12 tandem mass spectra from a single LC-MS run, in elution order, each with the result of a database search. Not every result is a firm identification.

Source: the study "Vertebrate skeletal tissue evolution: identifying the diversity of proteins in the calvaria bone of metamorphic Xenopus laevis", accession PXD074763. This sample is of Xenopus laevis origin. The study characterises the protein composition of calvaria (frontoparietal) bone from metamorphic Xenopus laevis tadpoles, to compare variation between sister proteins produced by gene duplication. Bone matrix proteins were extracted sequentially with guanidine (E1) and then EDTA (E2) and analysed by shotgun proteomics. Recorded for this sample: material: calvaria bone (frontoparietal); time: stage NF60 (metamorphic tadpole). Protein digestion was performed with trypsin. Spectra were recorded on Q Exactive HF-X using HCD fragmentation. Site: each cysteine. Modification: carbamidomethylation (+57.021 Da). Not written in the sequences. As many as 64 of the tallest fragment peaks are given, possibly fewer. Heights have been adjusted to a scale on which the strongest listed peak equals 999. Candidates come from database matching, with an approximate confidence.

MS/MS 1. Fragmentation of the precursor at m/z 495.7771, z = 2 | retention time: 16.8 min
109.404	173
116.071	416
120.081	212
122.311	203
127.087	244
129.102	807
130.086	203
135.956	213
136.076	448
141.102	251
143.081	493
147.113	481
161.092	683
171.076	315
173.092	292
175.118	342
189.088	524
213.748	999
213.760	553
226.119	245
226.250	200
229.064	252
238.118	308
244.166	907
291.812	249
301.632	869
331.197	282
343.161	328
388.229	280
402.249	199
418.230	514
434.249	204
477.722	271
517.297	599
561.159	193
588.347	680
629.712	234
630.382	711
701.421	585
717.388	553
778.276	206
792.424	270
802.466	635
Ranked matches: unidentified

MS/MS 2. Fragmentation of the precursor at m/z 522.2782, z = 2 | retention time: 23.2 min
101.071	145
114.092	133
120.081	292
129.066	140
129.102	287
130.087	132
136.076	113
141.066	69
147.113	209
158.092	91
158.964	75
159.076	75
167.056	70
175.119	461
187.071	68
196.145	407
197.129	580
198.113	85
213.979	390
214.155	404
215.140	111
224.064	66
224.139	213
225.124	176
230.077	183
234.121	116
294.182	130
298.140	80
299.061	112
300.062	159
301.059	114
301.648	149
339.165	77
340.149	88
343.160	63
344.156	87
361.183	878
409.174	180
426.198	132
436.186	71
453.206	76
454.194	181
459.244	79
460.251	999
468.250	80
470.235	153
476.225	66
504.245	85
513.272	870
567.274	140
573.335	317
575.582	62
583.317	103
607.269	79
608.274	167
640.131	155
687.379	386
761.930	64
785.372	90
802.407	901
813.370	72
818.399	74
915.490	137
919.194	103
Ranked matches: {"QLDNIVGER": "99%"}
Assigned peaks:
101.071	145	a1
114.092	133	?
120.081	292	?
129.066	140	?
129.102	287	?
130.087	132	?
136.076	113	?
141.066	69	?
147.113	209	?
158.092	91	y1-17
158.964	75	?
159.076	75	int. GE-28
167.056	70	?
175.119	461	y1
187.071	68	int. GE
196.145	407	?
197.129	580	?
198.113	85	?
213.979	390	?
214.155	404	a2
215.140	111	?
224.064	66	?
224.139	213	b2-18
225.124	176	b2-17
230.077	183	int. DN
234.121	116	?
294.182	130	?
298.140	80	?
299.061	112	?
300.062	159	?
301.059	114	?
301.648	149	?
339.165	77	b3-18
340.149	88	b3-17
343.160	63	int. LDN
344.156	87	y3-17
361.183	878	y3
409.174	180	?
426.198	132	?
436.186	71	?
453.206	76	b4-18
454.194	181	b4-17
459.244	79	?
460.251	999	y4
468.250	80	?
470.235	153	?
476.225	66	?
504.245	85	?
513.272	870	precursor-18^2
567.274	140	b5-17
573.335	317	y5
575.582	62	?
583.317	103	?
607.269	79	?
608.274	167	?
640.131	155	?
687.379	386	y6
761.930	64	?
785.372	90	y7-17
802.407	901	y7
813.370	72	?
818.399	74	?
915.490	137	y8
919.194	103	?

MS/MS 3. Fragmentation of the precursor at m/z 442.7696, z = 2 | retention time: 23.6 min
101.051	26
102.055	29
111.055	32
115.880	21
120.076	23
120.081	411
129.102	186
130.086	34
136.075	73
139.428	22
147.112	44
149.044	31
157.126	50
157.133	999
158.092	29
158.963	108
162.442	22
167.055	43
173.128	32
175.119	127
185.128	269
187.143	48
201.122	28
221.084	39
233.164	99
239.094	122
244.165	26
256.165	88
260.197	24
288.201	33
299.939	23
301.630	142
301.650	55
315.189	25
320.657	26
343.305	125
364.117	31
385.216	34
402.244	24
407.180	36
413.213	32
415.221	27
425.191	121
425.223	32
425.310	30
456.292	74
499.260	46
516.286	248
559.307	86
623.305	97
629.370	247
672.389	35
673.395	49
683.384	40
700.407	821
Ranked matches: {"AIAINNLR": "95%"}
Assigned peaks:
101.051	26	?
102.055	29	?
111.055	32	?
115.880	21	?
120.076	23	?
120.081	411	?
129.102	186	?
130.086	34	?
136.075	73	?
139.428	22	?
147.112	44	?
149.044	31	?
157.126	50	?
157.133	999	a2
158.092	29	y1-17
158.963	108	?
162.442	22	?
167.055	43	?
173.128	32	?
175.119	127	y1
185.128	269	b2
187.143	48	?
201.122	28	?
221.084	39	?
233.164	99	?
239.094	122	?
244.165	26	?
256.165	88	b3
260.197	24	?
288.201	33	y2
299.939	23	?
301.630	142	?
301.650	55	?
315.189	25	y5^2
320.657	26	?
343.305	125	?
364.117	31	?
385.216	34	y3-17
402.244	24	y3
407.180	36	?
413.213	32	int. AINN
415.221	27	?
425.191	121	?
425.223	32	?
425.310	30	?
456.292	74	?
499.260	46	y4-17
516.286	248	y4
559.307	86	?
623.305	97	?
629.370	247	y5
672.389	35	?
673.395	49	?
683.384	40	y6-17
700.407	821	y6

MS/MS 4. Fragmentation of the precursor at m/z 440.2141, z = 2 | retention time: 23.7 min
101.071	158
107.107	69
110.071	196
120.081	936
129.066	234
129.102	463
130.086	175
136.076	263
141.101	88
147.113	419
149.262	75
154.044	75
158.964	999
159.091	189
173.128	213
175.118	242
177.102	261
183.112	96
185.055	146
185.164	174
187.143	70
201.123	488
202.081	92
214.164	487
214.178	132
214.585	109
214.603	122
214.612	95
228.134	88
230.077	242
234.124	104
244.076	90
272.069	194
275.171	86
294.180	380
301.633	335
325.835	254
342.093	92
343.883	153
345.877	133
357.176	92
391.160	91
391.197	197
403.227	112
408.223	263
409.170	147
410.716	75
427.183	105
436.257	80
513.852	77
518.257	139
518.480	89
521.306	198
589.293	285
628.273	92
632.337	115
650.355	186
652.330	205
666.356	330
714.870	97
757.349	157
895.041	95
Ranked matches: {"DNELNFK": "90%"}
Assigned peaks:
101.071	158	?
107.107	69	?
110.071	196	?
120.081	936	immonium F
129.066	234	?
129.102	463	y1-18
130.086	175	y1-17
136.076	263	?
141.101	88	?
147.113	419	y1
149.262	75	?
154.044	75	?
158.964	999	?
159.091	189	?
173.128	213	?
175.118	242	?
177.102	261	?
183.112	96	?
185.055	146	?
185.164	174	?
187.143	70	?
201.123	488	?
202.081	92	a2
214.164	487	?
214.178	132	?
214.585	109	?
214.603	122	?
214.612	95	?
228.134	88	?
230.077	242	b2
234.124	104	?
244.076	90	?
272.069	194	?
275.171	86	?
294.180	380	y2
301.633	335	?
325.835	254	?
342.093	92	b3-17
343.883	153	?
345.877	133	?
357.176	92	int. NEL
391.160	91	?
391.197	197	y3-17
403.227	112	?
408.223	263	y3
409.170	147	?
410.716	75	?
427.183	105	?
436.257	80	?
513.852	77	?
518.257	139	?
518.480	89	?
521.306	198	y4
589.293	285	?
628.273	92	?
632.337	115	y5-18
650.355	186	y5
652.330	205	?
666.356	330	?
714.870	97	?
757.349	157	?
895.041	95	?

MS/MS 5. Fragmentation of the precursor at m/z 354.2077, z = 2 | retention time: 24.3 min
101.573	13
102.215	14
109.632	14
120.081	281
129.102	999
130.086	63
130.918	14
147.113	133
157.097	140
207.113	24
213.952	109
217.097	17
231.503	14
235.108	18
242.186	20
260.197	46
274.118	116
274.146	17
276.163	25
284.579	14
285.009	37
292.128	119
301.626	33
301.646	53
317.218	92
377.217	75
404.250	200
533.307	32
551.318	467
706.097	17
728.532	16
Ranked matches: {"GVFSGLK": "90%"}
Assigned peaks:
101.573	13	?
102.215	14	?
109.632	14	?
120.081	281	immonium F
129.102	999	a2
130.086	63	y1-17
130.918	14	?
147.113	133	y1
157.097	140	b2
207.113	24	int. FS-28
213.952	109	?
217.097	17	int. FS-18
231.503	14	?
235.108	18	int. FS
242.186	20	y2-18
260.197	46	y2
274.118	116	int. FSG-18
274.146	17	?
276.163	25	y5^2
284.579	14	?
285.009	37	?
292.128	119	int. FSG
301.626	33	?
301.646	53	?
317.218	92	y3
377.217	75	?
404.250	200	y4
533.307	32	y5-18
551.318	467	y5
706.097	17	?
728.532	16	?

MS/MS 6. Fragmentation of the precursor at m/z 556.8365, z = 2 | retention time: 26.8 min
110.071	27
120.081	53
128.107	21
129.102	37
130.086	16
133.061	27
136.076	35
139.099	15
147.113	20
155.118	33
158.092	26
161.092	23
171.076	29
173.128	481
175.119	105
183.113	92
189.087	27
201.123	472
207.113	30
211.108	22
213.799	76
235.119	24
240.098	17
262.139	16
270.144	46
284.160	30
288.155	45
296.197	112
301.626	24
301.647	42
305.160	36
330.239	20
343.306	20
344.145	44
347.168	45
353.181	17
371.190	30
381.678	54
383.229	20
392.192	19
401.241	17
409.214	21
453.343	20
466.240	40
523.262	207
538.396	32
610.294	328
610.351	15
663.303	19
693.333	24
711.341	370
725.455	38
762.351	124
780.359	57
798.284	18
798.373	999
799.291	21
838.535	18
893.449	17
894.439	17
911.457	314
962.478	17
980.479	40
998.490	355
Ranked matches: no peptide assigned

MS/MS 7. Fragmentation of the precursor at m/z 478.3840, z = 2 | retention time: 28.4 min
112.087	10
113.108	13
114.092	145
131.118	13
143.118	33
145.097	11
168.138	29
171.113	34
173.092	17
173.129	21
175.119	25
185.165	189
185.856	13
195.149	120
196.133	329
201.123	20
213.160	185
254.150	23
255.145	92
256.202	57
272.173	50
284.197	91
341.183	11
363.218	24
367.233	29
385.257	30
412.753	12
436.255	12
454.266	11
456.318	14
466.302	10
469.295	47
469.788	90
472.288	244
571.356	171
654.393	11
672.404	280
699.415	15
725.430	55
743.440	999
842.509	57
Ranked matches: no peptide assigned

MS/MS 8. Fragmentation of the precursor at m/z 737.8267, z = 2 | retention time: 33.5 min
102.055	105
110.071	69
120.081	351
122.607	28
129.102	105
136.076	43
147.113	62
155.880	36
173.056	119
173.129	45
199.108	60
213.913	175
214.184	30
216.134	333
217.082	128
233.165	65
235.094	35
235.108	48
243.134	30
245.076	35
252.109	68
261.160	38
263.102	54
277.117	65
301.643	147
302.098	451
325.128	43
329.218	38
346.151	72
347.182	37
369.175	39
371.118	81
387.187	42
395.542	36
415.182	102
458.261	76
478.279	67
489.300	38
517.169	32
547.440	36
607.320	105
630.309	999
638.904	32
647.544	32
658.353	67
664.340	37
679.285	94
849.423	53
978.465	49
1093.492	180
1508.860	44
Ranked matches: not identified

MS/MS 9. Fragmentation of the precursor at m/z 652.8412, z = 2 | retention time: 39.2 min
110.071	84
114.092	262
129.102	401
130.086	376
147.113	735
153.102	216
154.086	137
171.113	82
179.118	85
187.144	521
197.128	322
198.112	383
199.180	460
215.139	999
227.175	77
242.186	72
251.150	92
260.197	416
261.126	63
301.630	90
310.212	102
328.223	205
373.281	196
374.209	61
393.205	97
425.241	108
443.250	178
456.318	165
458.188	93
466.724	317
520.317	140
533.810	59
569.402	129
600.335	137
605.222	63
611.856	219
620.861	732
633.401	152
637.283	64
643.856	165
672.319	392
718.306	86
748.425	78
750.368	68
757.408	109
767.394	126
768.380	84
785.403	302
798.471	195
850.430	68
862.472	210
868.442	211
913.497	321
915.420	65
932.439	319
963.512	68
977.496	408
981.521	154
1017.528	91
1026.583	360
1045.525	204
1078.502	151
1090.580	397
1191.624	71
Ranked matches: {"LISEDFPGIGEK": "70%"}
Assigned peaks:
110.071	84	?
114.092	262	?
129.102	401	y1-18
130.086	376	y1-17
147.113	735	y1
153.102	216	?
154.086	137	?
171.113	82	?
179.118	85	?
187.144	521	?
197.128	322	?
198.112	383	?
199.180	460	a2
215.139	999	?
227.175	77	b2
242.186	72	?
251.150	92	?
260.197	416	?
261.126	63	?
301.630	90	?
310.212	102	?
328.223	205	?
373.281	196	?
374.209	61	y7^2
393.205	97	?
425.241	108	b4-18
443.250	178	b4
456.318	165	?
458.188	93	?
466.724	317	?
520.317	140	?
533.810	59	?
569.402	129	?
600.335	137	y6
605.222	63	?
611.856	219	?
620.861	732	?
633.401	152	?
637.283	64	?
643.856	165	?
672.319	392	?
718.306	86	?
748.425	78	?
750.368	68	?
757.408	109	?
767.394	126	?
768.380	84	?
785.403	302	?
798.471	195	?
850.430	68	?
862.472	210	?
868.442	211	?
913.497	321	?
915.420	65	?
932.439	319	?
963.512	68	?
977.496	408	?
981.521	154	?
1017.528	91	?
1026.583	360	?
1045.525	204	?
1078.502	151	y10
1090.580	397	?
1191.624	71	?

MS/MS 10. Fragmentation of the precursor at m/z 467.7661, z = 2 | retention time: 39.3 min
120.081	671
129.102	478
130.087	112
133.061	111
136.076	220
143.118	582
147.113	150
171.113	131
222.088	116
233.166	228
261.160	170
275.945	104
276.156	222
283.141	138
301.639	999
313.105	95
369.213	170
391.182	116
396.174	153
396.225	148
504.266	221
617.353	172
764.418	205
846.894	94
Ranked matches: {"GLFIIDEK": "98%"}
Assigned peaks:
120.081	671	immonium F
129.102	478	y1-18
130.087	112	y1-17
133.061	111	?
136.076	220	?
143.118	582	a2
147.113	150	y1
171.113	131	b2
222.088	116	?
233.166	228	int. LF-28
261.160	170	int. LF
275.945	104	?
276.156	222	y2
283.141	138	?
301.639	999	?
313.105	95	?
369.213	170	?
391.182	116	y3
396.174	153	?
396.225	148	?
504.266	221	y4
617.353	172	y5
764.418	205	y6
846.894	94	?

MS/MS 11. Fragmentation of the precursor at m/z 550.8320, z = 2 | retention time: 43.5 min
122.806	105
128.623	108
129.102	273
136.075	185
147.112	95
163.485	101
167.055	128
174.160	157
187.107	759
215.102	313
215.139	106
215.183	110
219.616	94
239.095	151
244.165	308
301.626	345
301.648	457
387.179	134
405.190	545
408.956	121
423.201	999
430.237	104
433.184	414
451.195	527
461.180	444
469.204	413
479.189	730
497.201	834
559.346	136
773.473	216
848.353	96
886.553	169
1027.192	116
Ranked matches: {"DVLTITLTPK": "85%"}
Assigned peaks:
122.806	105	?
128.623	108	?
129.102	273	y1-18
136.075	185	?
147.112	95	y1
163.485	101	?
167.055	128	?
174.160	157	?
187.107	759	a2
215.102	313	b2
215.139	106	?
215.183	110	?
219.616	94	?
239.095	151	?
244.165	308	y2
301.626	345	?
301.648	457	?
387.179	134	?
405.190	545	?
408.956	121	?
423.201	999	?
430.237	104	?
433.184	414	?
451.195	527	?
461.180	444	?
469.204	413	?
479.189	730	?
497.201	834	?
559.346	136	y5
773.473	216	y7
848.353	96	?
886.553	169	y8
1027.192	116	?

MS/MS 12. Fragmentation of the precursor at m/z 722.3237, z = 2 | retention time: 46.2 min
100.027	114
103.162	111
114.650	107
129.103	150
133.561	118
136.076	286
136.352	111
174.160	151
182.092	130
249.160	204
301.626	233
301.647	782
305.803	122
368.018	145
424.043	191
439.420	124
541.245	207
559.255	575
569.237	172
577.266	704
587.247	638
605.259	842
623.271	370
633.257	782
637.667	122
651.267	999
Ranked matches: unknown